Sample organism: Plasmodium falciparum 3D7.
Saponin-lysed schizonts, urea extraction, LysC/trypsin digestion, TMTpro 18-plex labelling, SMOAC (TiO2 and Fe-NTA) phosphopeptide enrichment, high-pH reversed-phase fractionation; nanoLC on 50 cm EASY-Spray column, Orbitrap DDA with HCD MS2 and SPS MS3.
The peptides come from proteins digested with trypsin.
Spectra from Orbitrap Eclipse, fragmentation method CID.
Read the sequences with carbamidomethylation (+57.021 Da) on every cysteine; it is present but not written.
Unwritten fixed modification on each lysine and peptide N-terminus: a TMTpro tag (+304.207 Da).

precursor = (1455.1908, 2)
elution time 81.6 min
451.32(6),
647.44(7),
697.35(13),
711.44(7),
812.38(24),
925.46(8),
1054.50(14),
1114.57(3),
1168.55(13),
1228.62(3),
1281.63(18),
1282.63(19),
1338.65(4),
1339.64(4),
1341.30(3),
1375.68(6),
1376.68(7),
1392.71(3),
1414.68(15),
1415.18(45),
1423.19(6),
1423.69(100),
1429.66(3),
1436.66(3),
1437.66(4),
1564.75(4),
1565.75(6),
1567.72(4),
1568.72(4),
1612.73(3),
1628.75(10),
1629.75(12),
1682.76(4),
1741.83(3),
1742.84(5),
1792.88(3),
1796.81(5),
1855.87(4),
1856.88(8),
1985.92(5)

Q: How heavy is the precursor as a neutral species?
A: 2908.367 Da [(m/z − 1.00728) × 2].

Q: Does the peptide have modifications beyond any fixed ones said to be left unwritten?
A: Yes. Modification(s): oxidation on M18.

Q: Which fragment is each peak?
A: 451.32 = y1 +K | 711.44 = y3 +M[Oxidation]L | 1114.57 = y7 | 1228.62 = y8 +N | 1628.75 = y12 | 1741.83 = y13 +L | 1855.87 = y14 +N | 697.35 = b3 +NYD | 812.38 = b4 +D | 925.46 = b5 +I | 1054.50 = b6 +E | 1168.55 = b7 +N | 1281.63 = b8 +L | 1338.65 = b9 +G | 1567.72 = b11 +DN | 647.44 = y3-64 | 1392.71 = y10-64 | 1564.75 = y12-64 | 1436.66 = b10-17 | 1423.19 = precursor-64^2 | 1282.63 = b8 13C | 1339.64 = b9 13C | 1437.66 = b10-17 13C | 1565.75 = y12-64 13C | 1568.72 = b11 13C | 1629.75 = y12 13C | 1742.84 = y13 13C | 1856.88 = y14 13C

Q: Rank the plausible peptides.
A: NYDDIENLGDNNNSSNDM[Oxidation]LK
Est. probability: 0.99
Close rivals: nothing close

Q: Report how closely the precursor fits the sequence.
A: +1.0 ppm, based on a calculated m/z of 1455.1894.